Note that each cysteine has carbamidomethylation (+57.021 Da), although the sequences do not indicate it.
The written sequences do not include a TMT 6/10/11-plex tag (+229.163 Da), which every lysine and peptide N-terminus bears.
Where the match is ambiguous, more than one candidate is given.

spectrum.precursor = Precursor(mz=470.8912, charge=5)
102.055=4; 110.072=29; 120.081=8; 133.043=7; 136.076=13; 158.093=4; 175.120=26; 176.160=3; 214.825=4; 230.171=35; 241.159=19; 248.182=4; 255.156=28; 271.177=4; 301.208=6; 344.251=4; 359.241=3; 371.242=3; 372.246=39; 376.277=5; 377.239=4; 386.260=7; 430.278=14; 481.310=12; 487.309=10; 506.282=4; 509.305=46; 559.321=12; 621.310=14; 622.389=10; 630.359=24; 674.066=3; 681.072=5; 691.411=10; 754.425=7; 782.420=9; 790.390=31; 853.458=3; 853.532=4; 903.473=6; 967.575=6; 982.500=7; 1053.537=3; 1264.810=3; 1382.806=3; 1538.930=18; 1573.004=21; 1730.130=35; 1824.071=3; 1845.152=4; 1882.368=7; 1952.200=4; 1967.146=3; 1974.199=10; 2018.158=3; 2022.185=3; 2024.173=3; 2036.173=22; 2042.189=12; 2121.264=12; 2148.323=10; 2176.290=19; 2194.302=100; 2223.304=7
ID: FEDSEKAKKPVR
Confidence: probable, 90%
Elemental formula: C95[13C]16H184N22[15N]4O28
Calculated monoisotopic mass: 2349.4192 Da
Mass error: +0.2 ppm
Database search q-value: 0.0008
Protein match: Signal recognition particle receptor subunit alpha (SRPRA, P08240)
Protein positions: 139-150
Organism: Homo sapiens
Order not fixed by the main ion series: S4-K9, P10-V11
Marked peaks:
- imm. E, 102.06
- imm. F, 120.08
- y1-NH3, 158.09
- y1, 175.12
- cleaved tag, 230.17
- y3, 371.24
- b1, 377.24
- b2, 506.28
- b3, 621.31
- y9, 1730.13
- y10, 1845.15
- y11, 1974.20

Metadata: Sampled organism(s): Homo sapiens. The sample: strain: iPSC line with NKX2-1 GFP and SFTPC tdTomato reporters; material: iPSC-derived alveolar epithelial type 2 cells; genotype: doxycycline-inducible KRAS G12D in AAVS1; extract: whole proteome; tmt mix: doxycycline vs vehicle. Proteins were subjected to digestion with trypsin. Instrument: Q Exactive HF-X. Fragments with a clear isotope pattern were recalculated as singly charged ions.